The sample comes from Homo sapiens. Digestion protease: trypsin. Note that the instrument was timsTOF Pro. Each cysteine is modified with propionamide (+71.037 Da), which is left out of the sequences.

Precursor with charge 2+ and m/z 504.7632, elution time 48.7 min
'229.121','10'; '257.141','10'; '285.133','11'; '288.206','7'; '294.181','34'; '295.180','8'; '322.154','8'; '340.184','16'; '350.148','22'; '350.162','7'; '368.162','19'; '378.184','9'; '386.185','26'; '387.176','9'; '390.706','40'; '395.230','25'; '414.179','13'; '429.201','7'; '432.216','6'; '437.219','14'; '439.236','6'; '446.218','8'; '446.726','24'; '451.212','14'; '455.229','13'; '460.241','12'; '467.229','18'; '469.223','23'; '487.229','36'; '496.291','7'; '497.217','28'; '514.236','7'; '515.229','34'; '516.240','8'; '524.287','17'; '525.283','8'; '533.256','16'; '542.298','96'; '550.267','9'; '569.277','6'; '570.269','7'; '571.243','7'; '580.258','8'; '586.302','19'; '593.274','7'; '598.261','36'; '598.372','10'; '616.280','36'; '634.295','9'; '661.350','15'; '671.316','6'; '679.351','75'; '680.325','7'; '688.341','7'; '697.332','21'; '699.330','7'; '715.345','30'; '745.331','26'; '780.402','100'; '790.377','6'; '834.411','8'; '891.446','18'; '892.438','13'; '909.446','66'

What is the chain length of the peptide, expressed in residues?
8 residues.

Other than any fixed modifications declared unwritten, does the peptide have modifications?
No reportable modification.

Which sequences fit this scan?
  VETHFTFK - 0.99

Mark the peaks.
| m/z | ion |
|---|---|
| 294.181 | y2 |
| 395.230 | y3 |
| 542.298 | y4 |
| 679.351 | y5 |
| 340.184 | y5 2+ |
| 780.402 | y6 |
| 390.706 | y6 2+ |
| 909.446 | y7 |
| 455.229 | y7 2+ |
| 229.121 | b2 |
| 467.229 | b4 |
| 715.345 | b6 |
| 524.287 | y4-H2O |
| 661.350 | y5-H2O |
| 891.446 | y7-H2O |
| 892.438 | y7-NH3 |
| 446.218 | y7-H2O 2+ |
| 697.332 | b6-H2O |
| 257.141 | int. HF-CO |
| 285.133 | int. HF |
| 386.185 | int. THF |
| 487.229 | int. THFT |
| 515.229 | int. ETHF |
| 533.256 | int. HFTF |

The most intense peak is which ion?
The signal at m/z 780.402 corresponds to y6, namely the last 6 residues (THFTFK), charge 1+.